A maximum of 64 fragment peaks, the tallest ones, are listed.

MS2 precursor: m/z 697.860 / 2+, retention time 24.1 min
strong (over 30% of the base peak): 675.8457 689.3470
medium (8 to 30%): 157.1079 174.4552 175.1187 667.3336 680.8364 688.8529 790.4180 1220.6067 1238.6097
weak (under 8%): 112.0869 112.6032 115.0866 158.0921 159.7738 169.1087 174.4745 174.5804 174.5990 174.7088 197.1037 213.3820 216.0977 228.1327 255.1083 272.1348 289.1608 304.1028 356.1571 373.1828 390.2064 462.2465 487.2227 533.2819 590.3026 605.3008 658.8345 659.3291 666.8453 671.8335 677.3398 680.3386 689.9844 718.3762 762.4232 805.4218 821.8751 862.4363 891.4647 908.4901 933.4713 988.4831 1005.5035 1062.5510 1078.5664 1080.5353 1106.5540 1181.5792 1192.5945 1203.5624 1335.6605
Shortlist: {"RGTFAGSLTNTNR": 0.99}
PTMs: none
Molecular formula: C57H95N21O20
Theoretical neutral mass: 1393.7062 Da
Matched intensity: 70%
Fragment annotation:
| m/z | ion |
|---|---|
| 689.3470 | p-17^2 |
| 688.8529 | p-18^2 |
| 175.1187 | y1 |
| 1238.6097 | y12 |
| 157.1079 | y1-18 |
| 1220.6067 | b12 |
| 790.4180 | b8 |
| 891.4647 | b9 |
| 1005.5035 | b10 |
| 862.4363 | y8 |
| 158.0921 | y1-17 |
| 112.0869 | imm R-17 |
| 272.1348 | y2-17 |
| 677.3398 | b7 |
| 933.4713 | y9 |
| 762.4232 | a8 |
| 289.1608 | y2 |
| 216.0977 | internal-TN |
| 1181.5792 | y11 |
| 659.3291 | b7-18 |
| 462.2465 | b4 |
| 533.2819 | b5 |
| 1106.5540 | b11 |
| 1080.5353 | y10 |
| 805.4218 | y7 |
| 373.1828 | y3-17 |
| 1203.5624 | b12-17 |
| 590.3026 | b6 |
| 718.3762 | y6 |
| 487.2227 | y4-17 |
| 197.1037 | b2-17 |
| 1078.5664 | a11 |
| 605.3008 | y5 |
| 988.4831 | b10-17 |
| 390.2064 | y3 |

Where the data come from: Species of origin: Maribacter sp. MAR_2009_72. The peptides result from digestion with trypsin. Instrument: Q Exactive HF; fragmentation: HCD.